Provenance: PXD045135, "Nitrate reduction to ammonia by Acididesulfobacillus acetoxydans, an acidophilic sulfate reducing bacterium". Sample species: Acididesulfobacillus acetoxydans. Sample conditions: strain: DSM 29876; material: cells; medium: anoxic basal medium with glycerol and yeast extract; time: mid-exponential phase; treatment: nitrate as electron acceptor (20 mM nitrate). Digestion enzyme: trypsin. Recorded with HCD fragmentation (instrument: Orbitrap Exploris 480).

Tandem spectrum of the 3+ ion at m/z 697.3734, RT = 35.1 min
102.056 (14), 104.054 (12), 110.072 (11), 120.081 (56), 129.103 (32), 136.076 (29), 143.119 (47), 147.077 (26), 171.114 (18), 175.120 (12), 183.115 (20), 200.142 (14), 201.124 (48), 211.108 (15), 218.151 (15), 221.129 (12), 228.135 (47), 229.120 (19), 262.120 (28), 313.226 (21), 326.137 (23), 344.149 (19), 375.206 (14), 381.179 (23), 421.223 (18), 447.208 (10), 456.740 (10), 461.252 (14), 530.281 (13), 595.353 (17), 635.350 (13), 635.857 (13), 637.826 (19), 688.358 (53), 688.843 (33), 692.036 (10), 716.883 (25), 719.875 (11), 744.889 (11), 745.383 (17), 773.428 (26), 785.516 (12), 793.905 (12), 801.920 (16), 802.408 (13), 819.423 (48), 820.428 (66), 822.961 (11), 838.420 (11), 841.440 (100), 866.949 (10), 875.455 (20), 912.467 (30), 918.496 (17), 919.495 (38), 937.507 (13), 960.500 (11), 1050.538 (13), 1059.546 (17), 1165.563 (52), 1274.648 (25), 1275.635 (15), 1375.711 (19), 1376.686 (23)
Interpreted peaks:
* 175.120 = y(1)
* 841.440 = y(7)
* 421.223 = y(7)++
* 912.467 = y(8)
* 456.740 = y(8)++
* 1059.546 = y(9)
* 530.281 = y(9)++
* 1274.648 = y(12)
* 637.826 = y(12)++
* 744.889 = y(14)++
* 801.920 = y(15)++
* 875.455 = y(16)++
* 960.500 = y(18)++
* 171.114 = b(2)
* 228.135 = b(3)
* 143.119 = a(2)
* 200.142 = a(3)
* 375.206 = internal LFN
* 104.054 = imm M
* 110.072 = imm H
* 120.081 = imm F
ID: GIGLFNITGGTFAPTHVMTR (very high)
Explained intensity: 35% | Bond coverage: 10 of 19 | Order not shown by the fragments: G1-I2, I7-T8, G9-T11, P14-T19
Probably co-isolated: EVDMVMNLGWAK (2+, m/z 696.84): y(2) 218.151, b(2) 229.120, b(3) 344.149, y(4) 461.252, y(7) 819.423, y(8) 918.496